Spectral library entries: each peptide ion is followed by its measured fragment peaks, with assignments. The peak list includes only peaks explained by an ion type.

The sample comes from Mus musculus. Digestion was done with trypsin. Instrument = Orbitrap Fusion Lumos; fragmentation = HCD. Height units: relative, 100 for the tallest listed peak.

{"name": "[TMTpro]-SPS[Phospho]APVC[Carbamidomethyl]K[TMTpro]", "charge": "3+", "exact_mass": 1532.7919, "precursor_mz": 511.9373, "mzs": [169.133, 197.128, 297.666, 305.214, 306.179, 392.246, 404.239, 451.320, 558.320, 611.350, 629.357, 710.418, 807.471, 825.478], "intensities": [20, 7, 4, 15, 11, 29, 8, 39, 7, 84, 100, 19, 6, 6], "label": ["internal PV-28", "internal PV", "y2-17^2+", "cleaved tag", "y2^2+", "b1", "y4^2+", "y1", "b3-98", "y2", "b4-98", "y3", "y4", "b6-98"]}
Chance of being right: 0.95

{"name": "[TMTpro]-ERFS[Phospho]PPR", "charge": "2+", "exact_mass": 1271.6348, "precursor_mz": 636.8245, "mzs": [112.087, 175.119, 305.214, 369.225, 434.257, 587.836, 590.358, 806.448], "intensities": [4, 7, 5, 18, 3, 100, 3, 19], "label": ["imm. R-17", "y1", "cleaved tag", "y3", "b1", "precursor-98^2+", "b2", "b4-98"]}
Chance of being right: 0.95

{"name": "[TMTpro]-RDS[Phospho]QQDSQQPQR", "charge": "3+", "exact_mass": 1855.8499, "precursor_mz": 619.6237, "mzs": [175.119, 288.675, 305.214, 323.185, 372.174, 383.203, 400.230, 557.745, 586.964, 680.333, 743.378], "intensities": [16, 16, 11, 22, 10, 14, 12, 15, 100, 12, 18], "label": ["y1", "b2^2+", "cleaved tag", "b3-98^2+", "b3^2+", "y3-17", "y3", "b6^2+", "precursor-98^3+", "b9-98^2+", "y6"]}
Chance of being right: 0.99